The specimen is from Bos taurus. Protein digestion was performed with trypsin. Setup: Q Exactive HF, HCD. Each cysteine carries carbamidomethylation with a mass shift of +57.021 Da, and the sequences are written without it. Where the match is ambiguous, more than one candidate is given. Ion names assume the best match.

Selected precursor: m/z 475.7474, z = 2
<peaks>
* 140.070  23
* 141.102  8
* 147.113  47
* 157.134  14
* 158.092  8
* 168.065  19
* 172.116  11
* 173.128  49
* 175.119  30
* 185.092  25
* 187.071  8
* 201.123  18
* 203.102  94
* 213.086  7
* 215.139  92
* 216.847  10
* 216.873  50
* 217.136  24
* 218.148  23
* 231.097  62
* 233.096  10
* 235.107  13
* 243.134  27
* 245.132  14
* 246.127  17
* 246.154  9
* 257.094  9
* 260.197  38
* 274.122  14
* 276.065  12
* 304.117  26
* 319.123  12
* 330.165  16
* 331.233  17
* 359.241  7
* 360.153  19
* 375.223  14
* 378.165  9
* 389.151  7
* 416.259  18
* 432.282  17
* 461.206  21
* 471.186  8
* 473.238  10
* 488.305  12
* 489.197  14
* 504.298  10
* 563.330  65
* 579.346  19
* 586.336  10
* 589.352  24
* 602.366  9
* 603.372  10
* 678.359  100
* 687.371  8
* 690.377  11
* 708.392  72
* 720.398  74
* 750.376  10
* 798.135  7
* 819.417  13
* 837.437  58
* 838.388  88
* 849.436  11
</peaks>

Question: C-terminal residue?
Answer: Residue: lysine (K).

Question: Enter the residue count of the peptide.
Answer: Length: 8 residues.

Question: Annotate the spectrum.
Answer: y1 +K (147.11), y2 +L (260.20), y3 +D (375.22), y4 +L (488.31), y5 +T (589.35), y6 +M (720.40), y7 +E (849.44), b2 +TE (231.10), b2-18 (213.09), a2 (203.10), int. TLD (330.17), int. MTLD (461.21)

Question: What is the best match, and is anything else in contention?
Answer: {"TEMTLDLK": "99%"}